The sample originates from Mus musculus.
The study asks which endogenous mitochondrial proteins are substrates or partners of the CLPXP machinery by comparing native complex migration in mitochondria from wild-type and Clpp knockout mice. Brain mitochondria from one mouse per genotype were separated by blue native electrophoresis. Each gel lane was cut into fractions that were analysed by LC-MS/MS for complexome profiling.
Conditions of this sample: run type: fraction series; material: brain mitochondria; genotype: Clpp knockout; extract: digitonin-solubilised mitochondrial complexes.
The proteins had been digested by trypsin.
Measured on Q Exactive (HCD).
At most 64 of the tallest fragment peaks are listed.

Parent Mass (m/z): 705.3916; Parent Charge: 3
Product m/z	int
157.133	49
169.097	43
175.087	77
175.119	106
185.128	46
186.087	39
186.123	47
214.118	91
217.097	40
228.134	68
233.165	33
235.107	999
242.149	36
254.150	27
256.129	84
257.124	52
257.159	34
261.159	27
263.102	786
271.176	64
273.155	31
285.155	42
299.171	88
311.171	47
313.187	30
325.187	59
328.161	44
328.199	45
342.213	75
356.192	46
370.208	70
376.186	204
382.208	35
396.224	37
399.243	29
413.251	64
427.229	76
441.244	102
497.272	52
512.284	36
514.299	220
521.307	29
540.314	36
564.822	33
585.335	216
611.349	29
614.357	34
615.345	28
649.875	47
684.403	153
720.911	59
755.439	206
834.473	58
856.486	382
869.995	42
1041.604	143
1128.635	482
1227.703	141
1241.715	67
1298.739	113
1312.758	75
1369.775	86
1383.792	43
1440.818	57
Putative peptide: none found